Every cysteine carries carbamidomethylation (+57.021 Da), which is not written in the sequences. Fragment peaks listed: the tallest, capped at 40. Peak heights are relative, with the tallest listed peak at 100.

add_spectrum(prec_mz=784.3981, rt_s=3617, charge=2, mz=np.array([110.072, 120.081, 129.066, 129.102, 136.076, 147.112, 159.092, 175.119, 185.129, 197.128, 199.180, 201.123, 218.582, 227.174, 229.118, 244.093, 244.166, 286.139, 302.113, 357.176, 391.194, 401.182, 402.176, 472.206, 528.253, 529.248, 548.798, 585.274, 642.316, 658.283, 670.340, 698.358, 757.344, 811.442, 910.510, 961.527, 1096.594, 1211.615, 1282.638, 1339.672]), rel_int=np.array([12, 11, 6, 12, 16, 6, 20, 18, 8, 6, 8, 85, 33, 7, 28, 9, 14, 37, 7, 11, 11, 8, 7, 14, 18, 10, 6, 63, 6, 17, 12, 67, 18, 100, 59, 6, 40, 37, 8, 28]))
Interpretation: DIGADWVILGHSER
P(correct): 99%
Mass error: +1.7 ppm; Explained intensity: 84%; Bonds covered: 11 of 13; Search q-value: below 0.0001; Source protein: Triosephosphate isomerase (Tpi, P29613); Neutral mass: 1566.782 Da
Assignments:
175.119  y1 +R
391.194  y3 +SE
528.253  y4 +H
585.274  y5 +G
698.358  y6 +L
811.442  y7 +I
910.510  y8 +V
1096.594  y9 +W
548.798  y9++
1211.615  y10 +D
1339.672  y12 +GA
670.340  y12++
229.118  b2 +DI
286.139  b3 +G
357.176  b4 +A
472.206  b5 +D
658.283  b6 +W
757.344  b7 +V
201.123  a2
129.066  internal GA
199.180  internal IL-CO
227.174  internal IL
244.093  internal GAD
302.113  internal DW
401.182  internal DWV
110.072  immonium H
159.092  immonium W

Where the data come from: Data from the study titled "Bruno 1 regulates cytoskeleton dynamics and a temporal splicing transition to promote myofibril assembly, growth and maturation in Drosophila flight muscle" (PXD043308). The origin of the sample is Drosophila melanogaster. The study examines how the CELF family RNA-binding protein Bruno 1 (Bru1) controls myofibril assembly, growth and maturation and a developmental splicing transition in Drosophila indirect flight muscle. Whole-proteome label-free mass spectrometry compared control (w1118) and bru1 mutant (bru1M2) flight muscle at 72 h after puparium formation and in 1-day adults, with 4 biological replicates per genotype, alongside mRNA-Seq. Sample details: material: flight muscle. enzyme=trypsin. MS2 spectra: HCD, acquired on Q Exactive HF.